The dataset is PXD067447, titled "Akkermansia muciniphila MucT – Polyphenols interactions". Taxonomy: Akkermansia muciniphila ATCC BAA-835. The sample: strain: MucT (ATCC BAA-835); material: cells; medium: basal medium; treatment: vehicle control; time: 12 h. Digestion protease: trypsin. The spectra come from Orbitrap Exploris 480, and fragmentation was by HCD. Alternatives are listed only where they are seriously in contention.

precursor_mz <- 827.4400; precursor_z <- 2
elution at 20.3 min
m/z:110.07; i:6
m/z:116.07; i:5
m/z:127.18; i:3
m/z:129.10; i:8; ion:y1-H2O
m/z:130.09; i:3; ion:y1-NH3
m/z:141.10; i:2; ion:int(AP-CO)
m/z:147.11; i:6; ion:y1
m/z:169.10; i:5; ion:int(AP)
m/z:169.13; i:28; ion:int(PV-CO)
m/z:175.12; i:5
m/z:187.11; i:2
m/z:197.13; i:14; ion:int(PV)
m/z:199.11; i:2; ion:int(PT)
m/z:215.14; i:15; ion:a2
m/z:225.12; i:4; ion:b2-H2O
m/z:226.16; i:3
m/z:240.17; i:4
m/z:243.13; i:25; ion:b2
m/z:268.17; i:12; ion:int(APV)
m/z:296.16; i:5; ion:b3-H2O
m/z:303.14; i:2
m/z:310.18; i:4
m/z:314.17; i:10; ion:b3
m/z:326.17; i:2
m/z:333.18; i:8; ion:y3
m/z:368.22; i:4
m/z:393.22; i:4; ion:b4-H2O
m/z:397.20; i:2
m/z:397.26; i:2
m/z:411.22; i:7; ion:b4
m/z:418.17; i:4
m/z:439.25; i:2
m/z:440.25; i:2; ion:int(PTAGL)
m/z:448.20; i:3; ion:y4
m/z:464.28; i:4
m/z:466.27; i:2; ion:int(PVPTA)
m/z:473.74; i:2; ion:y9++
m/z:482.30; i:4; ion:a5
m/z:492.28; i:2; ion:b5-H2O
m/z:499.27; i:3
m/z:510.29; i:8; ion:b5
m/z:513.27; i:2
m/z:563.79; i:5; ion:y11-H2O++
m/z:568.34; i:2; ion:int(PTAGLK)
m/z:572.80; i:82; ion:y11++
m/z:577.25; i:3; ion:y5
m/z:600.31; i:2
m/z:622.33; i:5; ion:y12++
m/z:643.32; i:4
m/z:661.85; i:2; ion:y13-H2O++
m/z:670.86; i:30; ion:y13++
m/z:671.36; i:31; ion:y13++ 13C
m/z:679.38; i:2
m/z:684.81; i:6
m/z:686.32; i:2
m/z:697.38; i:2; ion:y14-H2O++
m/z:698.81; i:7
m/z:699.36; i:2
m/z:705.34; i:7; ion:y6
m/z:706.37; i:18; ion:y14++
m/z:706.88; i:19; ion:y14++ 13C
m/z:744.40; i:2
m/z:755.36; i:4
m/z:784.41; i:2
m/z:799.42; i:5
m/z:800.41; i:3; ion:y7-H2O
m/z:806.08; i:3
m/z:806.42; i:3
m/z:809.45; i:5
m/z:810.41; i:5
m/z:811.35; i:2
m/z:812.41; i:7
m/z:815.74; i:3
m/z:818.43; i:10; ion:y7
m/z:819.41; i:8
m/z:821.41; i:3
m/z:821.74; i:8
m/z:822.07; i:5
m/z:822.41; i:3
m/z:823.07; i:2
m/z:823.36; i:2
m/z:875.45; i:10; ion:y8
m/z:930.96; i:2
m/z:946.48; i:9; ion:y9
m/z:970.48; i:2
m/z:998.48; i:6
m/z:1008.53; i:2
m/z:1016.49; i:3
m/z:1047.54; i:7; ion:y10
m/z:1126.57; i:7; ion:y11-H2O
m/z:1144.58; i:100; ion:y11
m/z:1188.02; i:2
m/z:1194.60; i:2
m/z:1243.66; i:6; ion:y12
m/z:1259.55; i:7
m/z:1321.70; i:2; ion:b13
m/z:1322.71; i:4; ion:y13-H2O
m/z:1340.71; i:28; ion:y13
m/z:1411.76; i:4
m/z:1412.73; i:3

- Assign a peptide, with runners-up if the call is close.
  ELAPVPTAGLKEDGEK
Confidence: 99%